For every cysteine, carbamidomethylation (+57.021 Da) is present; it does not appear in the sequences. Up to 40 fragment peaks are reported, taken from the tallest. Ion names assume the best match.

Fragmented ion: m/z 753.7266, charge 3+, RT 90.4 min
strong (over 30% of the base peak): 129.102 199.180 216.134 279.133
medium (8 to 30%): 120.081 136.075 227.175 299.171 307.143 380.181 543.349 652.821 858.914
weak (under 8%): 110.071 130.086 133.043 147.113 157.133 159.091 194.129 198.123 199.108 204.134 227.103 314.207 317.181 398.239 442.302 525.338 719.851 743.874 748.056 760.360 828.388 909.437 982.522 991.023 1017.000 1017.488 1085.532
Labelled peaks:
mz,ion
279.133,y2
380.181,y3
760.360,y6
858.914,y14 2+
909.437,y15 2+
1017.000,y17 2+
227.175,b2
314.207,b3
442.302,b4
543.349,b5
991.023,b17 2+
525.338,b5-H2O
199.180,a2
748.056,parent-NH3 3+
198.123,internal SK-H2O
199.108,internal TP
216.134,internal SK
227.103,internal PE
299.171,internal SKT-H2O
317.181,internal SKT
110.071,immonium H
120.081,immonium F
136.075,immonium Y
Best candidate: LLSKTPELNLDQFHDKTPY - high
Modified residues: none
Molecular formula: C103H159N25O32
Monoisotopic mass: 2258.1583 Da
Mass error: -0.1 ppm
Explained intensity: 73%
Bonds covered: 7 of 18
Organism: Homo sapiens
Precursor neutral mass: 2258.158 Da
Stretches of unproven order: P6-F13, H14-K16, P18-Y19

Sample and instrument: Sample organism: Homo sapiens. The sample: method: strong cation exchange fractionation; extract: strong cation exchange peptide fraction; fraction: SCX fraction X. Ion dissociation was performed by HCD.